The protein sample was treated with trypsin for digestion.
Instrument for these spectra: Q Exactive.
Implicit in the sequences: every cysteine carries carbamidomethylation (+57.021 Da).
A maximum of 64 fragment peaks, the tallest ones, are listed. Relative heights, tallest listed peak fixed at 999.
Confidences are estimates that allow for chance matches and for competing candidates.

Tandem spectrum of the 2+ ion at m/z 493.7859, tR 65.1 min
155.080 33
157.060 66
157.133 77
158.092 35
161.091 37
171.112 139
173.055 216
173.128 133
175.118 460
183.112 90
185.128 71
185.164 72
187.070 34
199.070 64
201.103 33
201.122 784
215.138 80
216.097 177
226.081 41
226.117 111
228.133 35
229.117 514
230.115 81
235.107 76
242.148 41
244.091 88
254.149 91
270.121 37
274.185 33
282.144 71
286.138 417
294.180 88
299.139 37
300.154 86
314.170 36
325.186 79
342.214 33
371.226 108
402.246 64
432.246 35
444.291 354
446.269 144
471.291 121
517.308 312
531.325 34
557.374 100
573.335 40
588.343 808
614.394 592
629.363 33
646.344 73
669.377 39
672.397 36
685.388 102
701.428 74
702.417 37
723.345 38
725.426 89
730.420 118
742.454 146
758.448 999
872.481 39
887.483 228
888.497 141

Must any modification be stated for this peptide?
None to report.

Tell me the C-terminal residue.
R (arginine).

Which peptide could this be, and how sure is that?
{"VEGIAASLAR": "firm"}

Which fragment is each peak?
internal IA-CO	157.13
y1-NH3	158.09
internal GI	171.11
y1	175.12
internal IA	185.13
internal EG	187.07
a2	201.12
b2	229.12
internal GIA	242.15
internal EGI-H2O	282.14
b3	286.14
internal EGI	300.15
y3-NH3	342.21
y4	446.27
y5	517.31
y6	588.34
y7	701.43
y8	758.45
y9	887.48

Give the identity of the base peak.
You are looking at y8 at m/z 758.448, which corresponds to the last 8 residues (GIAASLAR), charge 1+.

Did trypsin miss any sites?
No missed sites.

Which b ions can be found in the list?
b2 and b3.

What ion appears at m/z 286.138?
Ion b3 is the peak at m/z 286.138: the first 3 residues (VEG), charge 1+.